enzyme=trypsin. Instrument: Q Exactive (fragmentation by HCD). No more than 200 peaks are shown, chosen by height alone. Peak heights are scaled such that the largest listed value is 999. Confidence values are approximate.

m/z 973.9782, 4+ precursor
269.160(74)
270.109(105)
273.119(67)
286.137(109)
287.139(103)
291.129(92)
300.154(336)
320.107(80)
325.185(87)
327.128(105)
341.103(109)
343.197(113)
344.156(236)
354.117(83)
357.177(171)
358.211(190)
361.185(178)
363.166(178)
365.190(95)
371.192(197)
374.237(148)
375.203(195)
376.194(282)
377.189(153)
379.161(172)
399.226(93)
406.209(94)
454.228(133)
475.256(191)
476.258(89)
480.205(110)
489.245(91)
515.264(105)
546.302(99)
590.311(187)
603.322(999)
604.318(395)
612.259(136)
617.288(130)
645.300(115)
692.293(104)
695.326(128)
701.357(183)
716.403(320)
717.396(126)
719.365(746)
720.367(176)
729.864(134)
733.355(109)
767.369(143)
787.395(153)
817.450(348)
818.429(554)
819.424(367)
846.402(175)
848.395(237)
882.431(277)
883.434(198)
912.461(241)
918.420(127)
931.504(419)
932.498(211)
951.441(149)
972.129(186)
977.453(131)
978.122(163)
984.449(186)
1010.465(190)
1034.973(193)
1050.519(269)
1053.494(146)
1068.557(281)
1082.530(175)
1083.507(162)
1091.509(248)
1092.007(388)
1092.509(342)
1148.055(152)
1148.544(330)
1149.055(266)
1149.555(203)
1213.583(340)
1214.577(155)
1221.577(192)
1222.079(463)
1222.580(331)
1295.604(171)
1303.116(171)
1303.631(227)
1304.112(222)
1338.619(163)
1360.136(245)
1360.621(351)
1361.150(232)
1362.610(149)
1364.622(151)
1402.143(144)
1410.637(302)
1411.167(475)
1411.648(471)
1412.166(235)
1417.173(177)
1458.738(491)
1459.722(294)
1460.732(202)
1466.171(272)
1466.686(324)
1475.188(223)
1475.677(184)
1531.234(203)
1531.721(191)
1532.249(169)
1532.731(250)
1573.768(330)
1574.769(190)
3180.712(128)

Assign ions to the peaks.
m/z 286.137: internal LN(+0.98)G
m/z 300.154: internal ALD
m/z 325.185: internal LQT-18
m/z 343.197: internal LQT
m/z 344.156: internal QTN
m/z 357.177: internal INE
m/z 363.166: internal TNF
m/z 371.192: internal ALDA
m/z 374.237: y3
m/z 375.203: internal NFL
m/z 379.161: internal TNY
m/z 399.226: b4
m/z 590.311: y5
m/z 701.357: y11^2
m/z 719.365: y6
m/z 720.367: y6 13C
m/z 729.864: y12^2
m/z 787.395: y13^2
m/z 818.429: y7
m/z 912.461: y15^2
m/z 931.504: y8
m/z 1068.557: y9
m/z 1082.530: y18-18^2
m/z 1091.509: y18^2
m/z 1092.007: y18^2 13C
m/z 1092.509: y18^2 13C2
m/z 1148.055: y19^2
m/z 1221.577: y20^2
m/z 1222.079: y20^2 13C
m/z 1222.580: y20^2 13C2
m/z 1303.116: y21^2
m/z 1360.136: y22^2
m/z 1402.143: y23-17^2
m/z 1410.637: y23^2
m/z 1458.738: y12
m/z 1466.171: y24-17^2
m/z 1531.234: y25^2
m/z 1573.768: y13
m/z 1574.769: y13 13C

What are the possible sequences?
1) VALDATNFLQTNYFINEDHLN(+0.98)GFWHIVESEINK (98%)

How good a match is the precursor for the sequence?
The calculated m/z equals 973.9759; accordingly, the error equals +2.4 ppm.